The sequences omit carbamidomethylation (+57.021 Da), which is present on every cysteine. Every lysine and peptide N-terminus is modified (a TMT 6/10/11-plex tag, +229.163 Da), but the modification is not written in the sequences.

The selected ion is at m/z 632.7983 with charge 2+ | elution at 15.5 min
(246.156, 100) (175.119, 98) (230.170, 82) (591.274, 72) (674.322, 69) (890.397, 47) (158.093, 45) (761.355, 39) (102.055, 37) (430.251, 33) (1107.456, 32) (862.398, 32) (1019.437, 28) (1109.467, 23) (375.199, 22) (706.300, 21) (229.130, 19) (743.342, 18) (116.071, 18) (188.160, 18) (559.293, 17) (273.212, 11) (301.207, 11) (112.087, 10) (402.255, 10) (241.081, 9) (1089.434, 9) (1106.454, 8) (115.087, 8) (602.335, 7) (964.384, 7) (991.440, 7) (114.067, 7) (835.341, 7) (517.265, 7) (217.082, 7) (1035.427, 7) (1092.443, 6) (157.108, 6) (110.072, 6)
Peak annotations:
175.119: y_1
246.156: y_2
375.199: y_3
591.274: y_5
706.300: y_6
835.341: y_7
964.384: y_8
301.207: b_1
430.251: b_2
559.293: b_3
674.322: b_4
761.355: b_5
890.397: b_6
1019.437: b_7
157.108: y_1-H2O
158.093: y_1-NH3
229.130: y_2-NH3
743.342: b_5-H2O
273.212: a_1
402.255: a_2
862.398: a_6
991.440: a_7
217.082: internal-SE
102.055: imm E
112.087: imm R-NH3
230.170: intact tag
Likeliest peptide: AEEDSEEAR (99%)
Formula: C47[13C]4H82N13[15N]O23; Matched intensity: 84%; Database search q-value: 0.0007; Protein match: Hsp90 co-chaperone Cdc37 (Cdc37, Q61081); Protein positions: 137-145; Species: Mus musculus; Order taken from the database: none

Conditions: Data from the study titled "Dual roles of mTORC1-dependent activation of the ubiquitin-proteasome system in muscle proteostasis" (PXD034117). Sample organism: Mus musculus. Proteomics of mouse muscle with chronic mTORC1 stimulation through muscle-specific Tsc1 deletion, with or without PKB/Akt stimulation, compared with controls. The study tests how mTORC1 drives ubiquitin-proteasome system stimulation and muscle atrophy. The sample: material: skeletal muscle. The peptides result from digestion with trypsin. Spectra were acquired on Q Exactive HF.